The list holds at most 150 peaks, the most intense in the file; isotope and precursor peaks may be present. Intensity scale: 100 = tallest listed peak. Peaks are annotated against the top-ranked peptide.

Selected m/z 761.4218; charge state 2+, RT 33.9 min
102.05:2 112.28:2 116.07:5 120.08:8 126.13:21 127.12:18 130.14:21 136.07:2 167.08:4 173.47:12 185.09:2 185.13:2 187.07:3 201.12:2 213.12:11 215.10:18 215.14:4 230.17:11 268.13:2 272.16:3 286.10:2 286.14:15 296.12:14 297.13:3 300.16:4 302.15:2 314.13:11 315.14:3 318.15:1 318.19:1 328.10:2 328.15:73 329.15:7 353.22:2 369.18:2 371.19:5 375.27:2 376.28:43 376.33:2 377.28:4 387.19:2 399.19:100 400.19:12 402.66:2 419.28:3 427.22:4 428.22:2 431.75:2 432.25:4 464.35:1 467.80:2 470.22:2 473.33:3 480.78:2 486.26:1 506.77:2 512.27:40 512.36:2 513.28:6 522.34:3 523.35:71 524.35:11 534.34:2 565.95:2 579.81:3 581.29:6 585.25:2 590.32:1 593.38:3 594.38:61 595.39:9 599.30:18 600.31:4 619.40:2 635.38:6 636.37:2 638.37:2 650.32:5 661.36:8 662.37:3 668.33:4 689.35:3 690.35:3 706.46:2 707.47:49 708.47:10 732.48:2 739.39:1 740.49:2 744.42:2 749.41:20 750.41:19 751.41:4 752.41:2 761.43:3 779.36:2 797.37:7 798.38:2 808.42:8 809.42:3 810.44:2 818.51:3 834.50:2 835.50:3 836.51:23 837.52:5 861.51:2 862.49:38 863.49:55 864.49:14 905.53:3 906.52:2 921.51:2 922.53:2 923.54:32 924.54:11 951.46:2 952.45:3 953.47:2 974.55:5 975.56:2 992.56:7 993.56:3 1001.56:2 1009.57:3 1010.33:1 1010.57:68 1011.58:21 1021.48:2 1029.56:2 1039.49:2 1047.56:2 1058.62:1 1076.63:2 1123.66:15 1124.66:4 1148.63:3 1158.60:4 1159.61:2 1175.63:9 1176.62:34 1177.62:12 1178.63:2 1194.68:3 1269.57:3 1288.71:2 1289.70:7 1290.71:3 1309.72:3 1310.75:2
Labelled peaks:
- 376.28: y1
- 523.35: y2
- 594.38: y3
- 707.47: y4
- 836.51: y5
- 923.54: y6
- 1010.57: y7
- 1123.66: y8
- 1309.72: y10
- 213.12: b2
- 328.15: b3
- 399.19: b4
- 512.27: b5
- 599.30: b6
- 905.53: y6-H2O
- 906.52: y6-NH3
- 992.56: y7-H2O
- 581.29: b6-H2O
- 797.37: b8-H2O
- 185.13: a2
- 300.16: a3
- 371.19: a4
- 187.07: internal DA
- 201.12: internal LS
- 215.10: internal VD
- 272.16: internal ALS
- 286.14: internal VDA
- 387.19: internal DALS
- 102.05: E immonium
- 120.08: F immonium
- 230.17: whole tag
- 126.13: reporter
- 127.12: reporter
- 130.14: reporter
- 329.15: b3 isotope
- 377.28: y1 isotope
- 400.19: b4 isotope
- 513.28: b5 isotope
- 524.35: y2 isotope
- 595.39: y3 isotope
- 600.31: b6 isotope
- 708.47: y4 isotope
- 924.54: y6 isotope
- 993.56: y7-H2O isotope
- 1011.58: y7 isotope
- 1124.66: y8 isotope
Proposed peptide: [Acetyl]-AVDALSSELAFK[TMT6plex]
How sure: 99%
Competing matches: -
Mods: acetylation on the N-terminus and a TMT 6/10/11-plex tag on K12
Mass error: +0.1 ppm
Organism: Chlamydomonas reinhardtii

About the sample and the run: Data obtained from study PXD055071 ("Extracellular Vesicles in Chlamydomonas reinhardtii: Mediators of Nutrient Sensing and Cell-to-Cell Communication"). Origin (species): Chlamydomonas reinhardtii. Conditions of this sample: material: extracellular vesicles from culture medium. Proteins were cut into peptides with trypsin. Acquisition details: instrument Orbitrap Fusion, fragmentation HCD.